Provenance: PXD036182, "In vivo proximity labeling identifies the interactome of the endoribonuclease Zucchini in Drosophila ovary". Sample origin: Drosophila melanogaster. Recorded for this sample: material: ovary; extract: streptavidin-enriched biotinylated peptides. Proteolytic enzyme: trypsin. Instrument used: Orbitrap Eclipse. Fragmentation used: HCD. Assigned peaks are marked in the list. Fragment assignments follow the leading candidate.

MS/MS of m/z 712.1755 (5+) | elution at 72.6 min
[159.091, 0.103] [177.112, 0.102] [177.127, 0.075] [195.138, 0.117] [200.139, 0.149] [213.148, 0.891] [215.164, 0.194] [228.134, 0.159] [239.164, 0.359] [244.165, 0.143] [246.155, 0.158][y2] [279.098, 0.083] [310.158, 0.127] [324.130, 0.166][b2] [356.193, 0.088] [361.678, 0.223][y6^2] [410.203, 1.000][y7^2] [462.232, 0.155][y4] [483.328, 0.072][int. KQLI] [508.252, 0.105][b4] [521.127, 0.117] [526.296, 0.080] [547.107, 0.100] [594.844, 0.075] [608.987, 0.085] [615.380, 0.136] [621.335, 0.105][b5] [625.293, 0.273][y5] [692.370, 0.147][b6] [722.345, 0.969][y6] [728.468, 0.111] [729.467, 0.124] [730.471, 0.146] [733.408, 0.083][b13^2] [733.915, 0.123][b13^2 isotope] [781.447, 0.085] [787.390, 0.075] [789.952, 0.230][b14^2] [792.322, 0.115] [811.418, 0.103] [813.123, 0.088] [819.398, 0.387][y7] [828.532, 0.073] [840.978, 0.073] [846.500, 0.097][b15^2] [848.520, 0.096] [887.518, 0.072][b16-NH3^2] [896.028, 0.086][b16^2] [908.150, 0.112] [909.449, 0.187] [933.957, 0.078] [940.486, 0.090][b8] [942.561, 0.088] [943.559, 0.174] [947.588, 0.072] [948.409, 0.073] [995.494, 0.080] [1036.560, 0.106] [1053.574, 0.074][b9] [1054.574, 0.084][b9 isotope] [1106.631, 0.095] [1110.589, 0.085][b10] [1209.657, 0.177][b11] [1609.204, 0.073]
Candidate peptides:
* (cam)-EHALLAFTLGVKQLIVGVNKMDSSEPPYSEAR, probability 45%
* EH(cam)ALLAFTLGVKQLIVGVNKMDSSEPPYSEAR, probability 25%
* another sequence or form, probability 30%
Too few site-determining ions to place the modification firmly.